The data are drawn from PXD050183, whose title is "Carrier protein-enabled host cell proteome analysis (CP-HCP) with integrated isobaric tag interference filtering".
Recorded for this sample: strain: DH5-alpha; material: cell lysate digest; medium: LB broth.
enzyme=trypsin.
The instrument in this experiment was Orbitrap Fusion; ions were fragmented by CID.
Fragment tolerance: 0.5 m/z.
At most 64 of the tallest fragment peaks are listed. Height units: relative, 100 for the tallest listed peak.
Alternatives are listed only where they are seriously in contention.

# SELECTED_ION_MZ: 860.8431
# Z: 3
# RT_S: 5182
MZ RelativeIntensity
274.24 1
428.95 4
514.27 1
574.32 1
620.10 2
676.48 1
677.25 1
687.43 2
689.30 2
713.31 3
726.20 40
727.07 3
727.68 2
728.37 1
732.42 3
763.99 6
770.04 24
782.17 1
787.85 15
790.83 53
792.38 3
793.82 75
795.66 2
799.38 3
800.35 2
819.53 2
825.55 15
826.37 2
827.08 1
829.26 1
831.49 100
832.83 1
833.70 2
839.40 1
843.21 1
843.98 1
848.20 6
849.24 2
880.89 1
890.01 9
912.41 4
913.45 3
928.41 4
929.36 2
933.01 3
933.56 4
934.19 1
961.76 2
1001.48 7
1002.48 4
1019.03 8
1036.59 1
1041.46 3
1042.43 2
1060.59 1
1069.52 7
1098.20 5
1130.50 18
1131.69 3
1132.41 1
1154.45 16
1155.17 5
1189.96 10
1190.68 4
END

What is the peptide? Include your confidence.
[TMT6plex]-GVLK[TMT6plex]PGVELVEPTSGNTGIALA
Reliability: 99%
Close rivals: none close

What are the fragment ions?
y11 1001.48
y12 1130.50
y19^2 1041.46
b4^2 428.95
b8^2 620.10
b10^2 726.20
b11^2 790.83
b13^2 890.01
b14^2 933.01
b19^2 1154.45
b20^2 1189.96
y11 iso1 1002.48
y12 iso1 1131.69